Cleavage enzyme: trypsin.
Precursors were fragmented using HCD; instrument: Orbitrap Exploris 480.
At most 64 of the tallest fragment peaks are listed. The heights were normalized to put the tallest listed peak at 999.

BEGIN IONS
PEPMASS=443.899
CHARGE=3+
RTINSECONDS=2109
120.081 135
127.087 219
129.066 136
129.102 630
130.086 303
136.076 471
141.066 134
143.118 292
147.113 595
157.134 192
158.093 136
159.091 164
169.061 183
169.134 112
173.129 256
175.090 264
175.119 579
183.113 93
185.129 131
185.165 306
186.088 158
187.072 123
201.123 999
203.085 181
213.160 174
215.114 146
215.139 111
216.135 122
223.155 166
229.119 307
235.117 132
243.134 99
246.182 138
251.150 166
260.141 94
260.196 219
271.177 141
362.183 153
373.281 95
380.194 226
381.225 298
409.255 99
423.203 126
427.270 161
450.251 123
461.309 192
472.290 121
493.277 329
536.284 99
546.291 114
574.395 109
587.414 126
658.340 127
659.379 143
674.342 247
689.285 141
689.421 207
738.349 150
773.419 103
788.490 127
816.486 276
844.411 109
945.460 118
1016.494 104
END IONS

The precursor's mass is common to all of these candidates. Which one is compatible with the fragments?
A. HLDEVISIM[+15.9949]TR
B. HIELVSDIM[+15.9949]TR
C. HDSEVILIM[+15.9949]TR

Best fit: B
Ion matches (b and y): 4 for A, 7 for B and 3 for C.

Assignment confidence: 99%
Assignments: 175.119 (y1) | 423.203 (y3) | 536.284 (y4) | 738.349 (y6) | 251.150 (b2) | 380.194 (b3) | 493.277 (b4) | 158.093 (y1-NH3) | 472.290 (y4-CH4SO) | 773.419 (y7-CH4SO) | 362.183 (b3-H2O) | 223.155 (a2)